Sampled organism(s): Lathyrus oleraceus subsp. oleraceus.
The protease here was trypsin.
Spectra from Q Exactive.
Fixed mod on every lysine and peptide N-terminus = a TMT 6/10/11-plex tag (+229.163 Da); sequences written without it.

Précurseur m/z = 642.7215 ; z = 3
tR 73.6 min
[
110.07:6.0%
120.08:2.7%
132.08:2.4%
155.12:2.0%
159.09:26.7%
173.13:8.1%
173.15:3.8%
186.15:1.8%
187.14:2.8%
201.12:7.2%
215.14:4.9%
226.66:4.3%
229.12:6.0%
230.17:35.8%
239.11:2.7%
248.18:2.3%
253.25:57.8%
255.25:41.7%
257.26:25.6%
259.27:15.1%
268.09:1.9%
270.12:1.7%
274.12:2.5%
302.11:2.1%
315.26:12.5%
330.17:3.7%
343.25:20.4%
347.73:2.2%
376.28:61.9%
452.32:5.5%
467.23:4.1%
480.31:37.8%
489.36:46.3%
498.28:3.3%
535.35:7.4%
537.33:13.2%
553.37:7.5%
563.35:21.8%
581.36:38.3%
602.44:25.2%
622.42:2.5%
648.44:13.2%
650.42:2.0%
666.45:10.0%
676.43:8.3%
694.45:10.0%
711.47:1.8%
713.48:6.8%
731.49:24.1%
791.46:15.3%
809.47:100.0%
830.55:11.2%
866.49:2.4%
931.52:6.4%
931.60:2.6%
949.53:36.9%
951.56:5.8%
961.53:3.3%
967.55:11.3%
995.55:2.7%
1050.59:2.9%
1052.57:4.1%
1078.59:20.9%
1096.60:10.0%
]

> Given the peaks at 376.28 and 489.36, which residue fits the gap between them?
The gap equals 113.08 and corresponds to leucine or isoleucine (L/I), which has a residue mass of 113.08.

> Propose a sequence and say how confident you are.
IHTIDWTVELLK, probability 0.99

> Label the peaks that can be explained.
mz,ion
110.07,Imm-H
159.09,Imm-W
173.13,int. TV-CO
187.14,int. TI-CO
201.12,int. TV
215.14,int. TI
229.12,int. ID
230.17,tag ion
239.11,int. HT
274.12,int. DW-CO
302.11,int. DW
315.26,a1+
330.17,int. TID
343.25,b1+
347.73,b4++
376.28,y1+
452.32,a2+
467.23,int. HTID
480.31,b2+
489.36,y2+
498.28,b6++
553.37,a3+
563.35,b3-H2O+
581.36,b3+
602.44,y3+
666.45,a4+
676.43,b4-H2O+
694.45,b4+
713.48,y4-H2O+
731.49,y4+
791.46,b5-H2O+
809.47,b5+
830.55,y5+
931.60,y6+
995.55,b6+
1078.59,b7-H2O+
1096.60,b7+

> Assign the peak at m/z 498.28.
m/z 498.28 represents b6++, namely the first 6 residues (IHTIDW), charge 2+.